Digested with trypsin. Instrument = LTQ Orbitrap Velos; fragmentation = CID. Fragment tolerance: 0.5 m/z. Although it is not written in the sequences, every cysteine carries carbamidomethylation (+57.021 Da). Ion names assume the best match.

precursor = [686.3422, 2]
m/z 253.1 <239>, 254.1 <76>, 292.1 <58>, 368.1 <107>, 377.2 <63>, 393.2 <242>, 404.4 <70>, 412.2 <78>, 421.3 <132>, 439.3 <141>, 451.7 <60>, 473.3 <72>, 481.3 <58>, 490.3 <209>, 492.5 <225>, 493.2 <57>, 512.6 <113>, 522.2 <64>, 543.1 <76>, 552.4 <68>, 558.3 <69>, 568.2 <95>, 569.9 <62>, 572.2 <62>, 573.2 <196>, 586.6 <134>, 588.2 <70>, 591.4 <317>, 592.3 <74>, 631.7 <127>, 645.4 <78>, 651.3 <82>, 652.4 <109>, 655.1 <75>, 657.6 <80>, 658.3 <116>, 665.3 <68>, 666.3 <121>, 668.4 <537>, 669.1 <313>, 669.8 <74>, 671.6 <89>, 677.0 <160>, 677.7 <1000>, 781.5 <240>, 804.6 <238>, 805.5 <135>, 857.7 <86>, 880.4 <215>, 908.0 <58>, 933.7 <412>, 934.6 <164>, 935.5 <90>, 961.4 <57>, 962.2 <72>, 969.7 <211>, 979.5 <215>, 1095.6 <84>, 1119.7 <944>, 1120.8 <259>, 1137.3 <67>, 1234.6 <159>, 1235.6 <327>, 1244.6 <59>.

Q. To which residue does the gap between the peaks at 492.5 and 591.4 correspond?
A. The gap amounts to 98.9; the matching residue is valine (V) at residue mass 99.1.

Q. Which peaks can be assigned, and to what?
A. 393.2 y3, 492.5 y4, 591.4 y5, 804.6 y7, 933.7 y8, 1119.7 y9, 1234.6 y10, 253.1 b2, 439.3 b3, 568.2 b4, 781.5 b6, 880.4 b7, 979.5 b8, 421.3 b3-H2O, 665.3 b5-NH3, 961.4 b8-H2O, 677.7 p-H2O^2, 592.3 y5 M+1, 805.5 y7 M+1, 934.6 y8 M+1, 1120.8 y9 M+1

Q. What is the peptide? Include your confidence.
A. HDWENVVVFAR
Estimated confidence: almost certain, 99%
Alternative assignments: none in contention